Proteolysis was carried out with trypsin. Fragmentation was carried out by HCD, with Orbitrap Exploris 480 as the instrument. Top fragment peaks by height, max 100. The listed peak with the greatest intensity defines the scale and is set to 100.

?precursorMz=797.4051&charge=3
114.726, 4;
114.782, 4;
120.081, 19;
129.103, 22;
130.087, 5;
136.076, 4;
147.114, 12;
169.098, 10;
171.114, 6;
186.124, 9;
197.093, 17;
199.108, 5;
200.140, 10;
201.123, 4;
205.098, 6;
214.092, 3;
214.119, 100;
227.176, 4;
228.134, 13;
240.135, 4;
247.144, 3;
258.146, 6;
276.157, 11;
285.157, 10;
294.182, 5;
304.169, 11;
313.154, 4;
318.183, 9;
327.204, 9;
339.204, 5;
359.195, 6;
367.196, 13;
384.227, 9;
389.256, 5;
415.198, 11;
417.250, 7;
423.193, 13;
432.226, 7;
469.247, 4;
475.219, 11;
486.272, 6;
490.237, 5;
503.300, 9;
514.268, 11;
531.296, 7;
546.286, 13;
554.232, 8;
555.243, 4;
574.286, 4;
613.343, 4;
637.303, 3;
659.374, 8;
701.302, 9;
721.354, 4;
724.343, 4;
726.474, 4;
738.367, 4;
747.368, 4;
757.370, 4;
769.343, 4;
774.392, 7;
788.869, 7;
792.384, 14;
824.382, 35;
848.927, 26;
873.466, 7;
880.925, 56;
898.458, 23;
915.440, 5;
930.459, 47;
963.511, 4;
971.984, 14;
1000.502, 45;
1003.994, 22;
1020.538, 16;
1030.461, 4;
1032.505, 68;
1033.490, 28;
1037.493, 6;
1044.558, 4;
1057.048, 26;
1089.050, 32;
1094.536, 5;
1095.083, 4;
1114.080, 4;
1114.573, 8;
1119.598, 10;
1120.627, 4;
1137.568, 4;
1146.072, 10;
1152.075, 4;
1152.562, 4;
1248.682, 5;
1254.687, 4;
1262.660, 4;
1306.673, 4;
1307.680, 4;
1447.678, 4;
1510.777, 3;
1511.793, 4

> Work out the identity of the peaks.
{"120.08": "Imm-F", "129.10": "y1-H2O", "130.09": "y1-NH3", "147.11": "y1", "171.11": "internal LG", "186.12": "a2", "197.09": "b2-NH3", "200.14": "internal NL-CO", "205.10": "internal GF", "214.12": "b2", "228.13": "internal NL", "247.14": "internal FV", "258.15": "y2-H2O", "276.16": "y2", "285.16": "internal NLG", "304.17": "internal GFV", "318.18": "internal LGF", "327.20": "b3", "359.20": "y3-CH4SO", "367.20": "b4-NH3", "384.23": "b4", "417.25": "internal LGFV", "423.19": "y3", "432.23": "internal NLGF", "486.27": "internal RDLT", "490.24": "y4-CH4SO", "503.30": "a5", "514.27": "b5-NH3", "531.30": "b5", "554.23": "y4", "613.34": "b6-NH3", "637.30": "y5-CH4SO", "701.30": "y5", "724.34": "y11++", "788.87": "y12++", "792.38": "y13-CH4SO++", "824.38": "y13++", "848.93": "y14-CH4SO++", "880.93": "y14++", "898.46": "y15-CH4SO++", "915.44": "y7", "930.46": "y15++", "1000.50": "y17-CH4SO++", "1003.99": "y16++", "1030.46": "y8", "1032.51": "y17++", "1057.05": "y18-CH4SO++", "1089.05": "y18++", "1137.57": "y19-NH3++", "1146.07": "y19++", "1447.68": "y11"}

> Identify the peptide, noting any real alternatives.
1) VNLGFVIAEFNRDLTFMM(ox)EK 0.95

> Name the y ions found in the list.
y1, y2, y3, y4, y5, y7, y8, y11, y12, y13, y14, y15, y16, y17, y18 and y19.

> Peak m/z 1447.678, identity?
The ion y11 accounts for m/z 1447.678: the last 11 residues (FNRDLTFMMEK), charge 1+.